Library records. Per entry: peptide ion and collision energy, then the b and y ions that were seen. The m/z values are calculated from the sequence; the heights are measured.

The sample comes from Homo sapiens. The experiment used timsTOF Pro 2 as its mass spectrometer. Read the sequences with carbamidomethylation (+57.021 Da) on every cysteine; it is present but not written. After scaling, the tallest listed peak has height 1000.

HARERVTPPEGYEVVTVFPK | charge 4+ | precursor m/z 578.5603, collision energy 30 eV
peak 244.166 / 318 <y2>, peak 391.234 / 314 <y3>, peak 425.736 / 251 <b7^2>, peak 490.302 / 152 <y4>, peak 494.247 / 83 <b4>
peak 522.789 / 279 <b9^2>, peak 587.310 / 196 <b10^2>, peak 591.350 / 579 <y5>, peak 615.821 / 536 <b11^2>, peak 690.419 / 577 <y6>
peak 697.352 / 291 <b12^2>, peak 731.385 / 144 <y13^2>, peak 761.873 / 1000 <b13^2>, peak 789.487 / 186 <y7>, peak 811.408 / 186 <b14^2>
peak 909.493 / 83 <y16^2>, peak 918.529 / 196 <y8>, peak 1081.593 / 123 <y9>

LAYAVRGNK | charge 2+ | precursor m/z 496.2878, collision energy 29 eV
peak 318.177 / 756 <y3>, peak 348.192 / 386 <b3>, peak 419.229 / 897 <b4>, peak 474.278 / 197 <y4>, peak 573.347 / 520 <y5>
peak 644.384 / 1000 <y6>, peak 807.447 / 968 <y7>, peak 845.463 / 662 <b8>, peak 878.484 / 606 <y8>

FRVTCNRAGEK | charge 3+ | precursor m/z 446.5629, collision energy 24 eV
peak 404.214 / 368 <y4>, peak 417.698 / 1000 <y7^2>, peak 504.293 / 93 <b4>, peak 531.767 / 936 <b9^2>, peak 560.315 / 270 <y5>
peak 595.807 / 549 <y10^2>, peak 596.288 / 466 <b10^2>, peak 778.366 / 255 <b6>, peak 935.436 / 250 <y8>, peak 1062.526 / 495 <b9>

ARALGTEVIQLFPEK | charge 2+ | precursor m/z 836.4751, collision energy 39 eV
peak 373.208 / 807 <y3>, peak 520.277 / 676 <y4>, peak 633.361 / 414 <y5>, peak 699.378 / 593 <b7>, peak 761.419 / 1000 <y6>
peak 874.503 / 828 <y7>, peak 911.531 / 276 <b9>, peak 973.572 / 407 <y8>, peak 1039.589 / 469 <b10>, peak 1152.674 / 524 <b11>
peak 1260.683 / 324 <y11>, peak 1299.742 / 186 <b12>, peak 1444.805 / 427 <y13>

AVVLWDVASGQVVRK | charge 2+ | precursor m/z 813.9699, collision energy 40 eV
peak 270.181 / 420 <b3>, peak 303.214 / 259 <y2>, peak 383.265 / 461 <b4>, peak 569.345 / 276 <b5>, peak 684.372 / 448 <b6>
peak 686.431 / 329 <y6>, peak 773.463 / 1000 <y7>, peak 783.440 / 412 <b7>, peak 844.500 / 440 <y8>, peak 854.477 / 37 <b8>
peak 943.568 / 399 <y9>, peak 1058.595 / 391 <y10>, peak 1126.589 / 144 <b11>, peak 1244.675 / 37 <y11>, peak 1357.759 / 45 <y12>
peak 1480.827 / 37 <b14>

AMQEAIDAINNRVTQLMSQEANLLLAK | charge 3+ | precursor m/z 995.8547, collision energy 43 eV
peak 218.150 / 775 <y2>, peak 444.318 / 483 <y4>, peak 460.186 / 404 <b4>, peak 531.223 / 755 <b5>, peak 644.307 / 649 <b6>
peak 664.325 / 689 <b12^2>, peak 665.874 / 523 <y12^2>, peak 671.445 / 457 <y6>, peak 742.482 / 305 <y7>, peak 780.427 / 702 <y14^2>
peak 828.412 / 470 <b15^2>, peak 830.371 / 497 <b8>, peak 871.525 / 371 <y8>, peak 884.954 / 437 <b16^2>, peak 908.011 / 821 <y16^2>
peak 993.990 / 1000 <b18^2>, peak 999.583 / 86 <y9>, peak 1022.054 / 755 <y18^2>, peak 1057.498 / 563 <b10>, peak 1078.596 / 404 <y19^2>
peak 1086.615 / 179 <y10>, peak 1114.115 / 245 <y20^2>, peak 1171.541 / 377 <b11>, peak 1171.628 / 503 <y21^2>, peak 1217.656 / 576 <y11>
peak 1228.171 / 430 <y22^2>, peak 1263.689 / 563 <y23^2>, peak 1328.165 / 708 <b24^2>, peak 1392.240 / 152 <y25^2>, peak 1426.711 / 397 <b13>

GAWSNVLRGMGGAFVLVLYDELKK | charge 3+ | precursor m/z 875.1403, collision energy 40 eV
peak 315.145 / 571 <b3>, peak 388.292 / 508 <y3>, peak 454.758 / 566 <y7^2>, peak 504.292 / 556 <y8^2>, peak 517.334 / 286 <y4>
peak 560.834 / 735 <y9^2>, peak 593.793 / 502 <b12^2>, peak 610.368 / 1000 <y10^2>, peak 632.361 / 169 <y5>, peak 683.903 / 746 <y11^2>
peak 702.846 / 428 <b14^2>, peak 728.373 / 196 <b7>, peak 747.932 / 370 <y13^2>, peak 752.380 / 265 <b15^2>, peak 795.425 / 989 <y6>
peak 808.922 / 508 <b16^2>, peak 841.963 / 460 <y15^2>, peak 858.456 / 524 <b17^2>, peak 884.474 / 333 <b8>, peak 908.509 / 635 <y7>
peak 914.998 / 698 <b18^2>, peak 941.495 / 455 <b9>, peak 1005.066 / 709 <y18^2>, peak 1007.577 / 513 <y8>, peak 1054.600 / 328 <y19^2>
peak 1072.536 / 190 <b10>, peak 1120.661 / 286 <y9>, peak 1129.557 / 545 <b11>, peak 1155.138 / 540 <y21^2>, peak 1186.579 / 265 <b12>
peak 1219.730 / 513 <y10>, peak 1248.178 / 502 <y22^2>, peak 1257.616 / 254 <b13>, peak 1366.798 / 275 <y11>, peak 1503.753 / 222 <b15>

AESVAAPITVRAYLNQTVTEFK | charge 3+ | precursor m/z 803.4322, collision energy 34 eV
peak 288.119 / 290 <b3>, peak 294.181 / 335 <y2>, peak 387.187 / 272 <b4>, peak 423.224 / 562 <y3>, peak 529.262 / 388 <b6>
peak 621.822 / 759 <y10^2>, peak 623.340 / 531 <y5>, peak 835.449 / 362 <y14^2>, peak 940.517 / 549 <y16^2>, peak 966.489 / 317 <y8>
peak 976.036 / 1000 <y17^2>, peak 1011.555 / 554 <y18^2>, peak 1104.605 / 460 <y20^2>, peak 1242.636 / 179 <y10>

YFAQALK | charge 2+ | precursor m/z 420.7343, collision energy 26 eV
peak 311.139 / 941 <b2>, peak 331.234 / 868 <y3>, peak 382.176 / 735 <b3>, peak 459.293 / 684 <y4>, peak 530.330 / 890 <y5>
peak 581.272 / 610 <b5>, peak 677.398 / 1000 <y6>

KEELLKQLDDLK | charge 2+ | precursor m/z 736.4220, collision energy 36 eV
peak 258.145 / 440 <b2>, peak 260.197 / 599 <y2>, peak 375.224 / 535 <y3>, peak 387.187 / 302 <b3>, peak 490.251 / 457 <y4>
peak 500.271 / 246 <b4>, peak 603.335 / 323 <y5>, peak 613.356 / 448 <b5>, peak 731.393 / 457 <y6>, peak 741.451 / 336 <b6>
peak 859.488 / 750 <y7>, peak 869.509 / 306 <b7>, peak 972.572 / 612 <y8>, peak 982.593 / 500 <b8>, peak 1085.656 / 250 <y9>
peak 1097.620 / 1000 <b9>, peak 1212.647 / 595 <b10>, peak 1214.699 / 211 <y10>, peak 1325.731 / 254 <b11>, peak 1343.742 / 164 <y11>

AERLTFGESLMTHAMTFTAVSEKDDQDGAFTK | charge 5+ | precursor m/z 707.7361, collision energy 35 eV
peak 388.208 / 636 <b7^2>, peak 395.229 / 518 <y3>, peak 470.272 / 602 <b4>, peak 496.246 / 650 <b9^2>, peak 523.287 / 503 <y5>
peak 552.788 / 755 <b10^2>, peak 562.765 / 818 <y10^2>, peak 571.320 / 524 <b5>, peak 618.308 / 594 <b11^2>, peak 670.802 / 587 <y12^2>
peak 718.388 / 937 <b6>, peak 720.336 / 762 <y13^2>, peak 737.361 / 615 <b13^2>, peak 755.855 / 853 <y14^2>, peak 766.373 / 531 <y7>
peak 772.880 / 608 <b14^2>, peak 775.410 / 846 <b7>, peak 806.378 / 720 <y15^2>, peak 838.400 / 769 <b15^2>, peak 879.913 / 839 <y16^2>
peak 881.400 / 699 <y8>, peak 888.924 / 581 <b16^2>, peak 904.452 / 329 <b8>, peak 930.437 / 713 <y17^2>, peak 991.484 / 343 <b9>
peak 996.427 / 490 <y9>, peak 1012.982 / 1000 <b18^2>, peak 1031.475 / 769 <y19^2>, peak 1104.568 / 455 <b10>, peak 1124.522 / 560 <y10>
peak 1272.591 / 378 <y23^2>, peak 1336.657 / 364 <b12>, peak 1340.596 / 357 <y12>, peak 1439.665 / 224 <y13>

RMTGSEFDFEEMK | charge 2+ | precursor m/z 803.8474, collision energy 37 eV
peak 278.153 / 1000 <y2>, peak 389.197 / 631 <b3>, peak 407.196 / 447 <y3>, peak 683.307 / 454 <y5>, peak 809.361 / 532 <b7>
peak 924.388 / 759 <b8>, peak 945.402 / 489 <y7>, peak 1071.456 / 390 <b9>, peak 1200.499 / 234 <b10>, peak 1329.542 / 858 <b11>
peak 1460.582 / 277 <b12>

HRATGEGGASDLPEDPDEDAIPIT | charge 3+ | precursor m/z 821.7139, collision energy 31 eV
peak 330.202 / 1000 <y3>, peak 576.773 / 349 <b12^2>, peak 853.374 / 349 <b17^2>, peak 975.409 / 223 <b19^2>, peak 1010.928 / 29 <b20^2>
peak 1067.470 / 569 <b21^2>, peak 1152.539 / 214 <b12>, peak 1172.538 / 235 <b23^2>, peak 1311.595 / 158 <y12>

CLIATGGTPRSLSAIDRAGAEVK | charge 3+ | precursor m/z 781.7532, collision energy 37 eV
peak 246.181 / 814 <y2>, peak 274.122 / 883 <b2>, peak 365.714 / 500 <y7^2>, peak 387.206 / 585 <b3>, peak 458.243 / 750 <b4>
peak 479.769 / 708 <y9^2>, peak 514.271 / 404 <b10^2>, peak 515.288 / 542 <y10^2>, peak 559.291 / 473 <b5>, peak 574.320 / 468 <y6>
peak 614.329 / 261 <b12^2>, peak 616.312 / 660 <b6>, peak 657.845 / 511 <b13^2>, peak 658.862 / 590 <y13^2>, peak 730.421 / 340 <y7>
peak 774.381 / 101 <b8>, peak 785.439 / 346 <y15^2>, peak 835.963 / 48 <y16^2>, peak 845.448 / 484 <y8>, peak 864.474 / 526 <y17^2>
peak 885.470 / 335 <b17^2>, peak 892.984 / 670 <y18^2>, peak 943.508 / 505 <y19^2>, peak 979.027 / 1000 <y20^2>, peak 1029.569 / 479 <y10>
peak 1035.569 / 968 <y21^2>, peak 1049.539 / 239 <b21^2>, peak 1092.111 / 638 <y22^2>, peak 1099.073 / 511 <b22^2>, peak 1227.651 / 213 <b12>
peak 1229.685 / 526 <y12>